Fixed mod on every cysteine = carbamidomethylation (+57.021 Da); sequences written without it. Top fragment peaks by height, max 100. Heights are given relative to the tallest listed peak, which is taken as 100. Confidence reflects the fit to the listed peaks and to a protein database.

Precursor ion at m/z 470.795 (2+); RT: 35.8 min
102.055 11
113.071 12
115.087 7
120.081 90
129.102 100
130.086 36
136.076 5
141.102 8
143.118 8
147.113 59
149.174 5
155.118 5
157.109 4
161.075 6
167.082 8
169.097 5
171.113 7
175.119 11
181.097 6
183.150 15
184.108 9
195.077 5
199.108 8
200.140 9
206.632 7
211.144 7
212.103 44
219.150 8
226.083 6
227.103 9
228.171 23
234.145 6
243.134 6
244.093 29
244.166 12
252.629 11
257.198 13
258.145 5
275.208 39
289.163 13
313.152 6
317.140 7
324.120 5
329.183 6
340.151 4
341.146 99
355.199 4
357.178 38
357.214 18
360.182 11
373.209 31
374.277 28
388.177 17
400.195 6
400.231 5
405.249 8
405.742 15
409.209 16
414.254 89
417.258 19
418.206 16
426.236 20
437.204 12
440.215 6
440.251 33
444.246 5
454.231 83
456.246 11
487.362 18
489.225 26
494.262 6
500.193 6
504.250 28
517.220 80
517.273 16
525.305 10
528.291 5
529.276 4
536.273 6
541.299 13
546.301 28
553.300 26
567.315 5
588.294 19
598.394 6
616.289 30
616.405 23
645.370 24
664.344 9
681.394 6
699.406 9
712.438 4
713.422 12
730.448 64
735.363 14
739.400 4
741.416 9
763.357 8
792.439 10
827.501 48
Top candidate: IPNEIVKK
Reliability: very strong
PTMs: none
Calculated monoisotopic mass: 939.5753 Da
Cleavages seen: 7 of 7
Source protein: FMN-binding domain protein (HMPREF0397_1354, D5RDR9)
Protein positions: 79-86
Protein's organism: Fusobacterium nucleatum
Precursor neutral mass: 939.575 Da
Order not fixed by the main ion series: none
Peak labels:
102.055	imm E
129.102	y1-18
130.086	y1-17
147.113	y1
183.150	a2
211.144	b2
257.198	y2-18
275.208	y2
341.146	int. PNE
357.178	int. NEI
357.214	y6-17(2+)
374.277	y3
405.249	y7-18(2+)
405.742	y7-17(2+)
414.254	y7(2+)
426.236	a4
437.204	b4-17
454.231	b4
456.246	int. NEIV
487.362	y4
553.300	int. PNEIV
567.315	b5
598.394	y5-18
616.405	y5
681.394	int. PNEIVK
712.438	y6-18
713.422	y6-17
730.448	y6
827.501	y7
Probably mixed in: RCAEVFVENRK (3+, m/z 469.91): b2 317.140, b3 388.177, y3 417.258, b4 517.220, y4 546.301, b5 616.289, y5 645.370, b6 763.357, y6 792.439

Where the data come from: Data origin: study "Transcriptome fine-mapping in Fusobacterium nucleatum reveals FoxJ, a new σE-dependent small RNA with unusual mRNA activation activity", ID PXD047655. The specimen is from Fusobacterium nucleatum subsp. nucleatum ATCC 23726. Proteins were proteolysed with trypsin. Note that the data were acquired on Orbitrap Fusion with HCD fragmentation.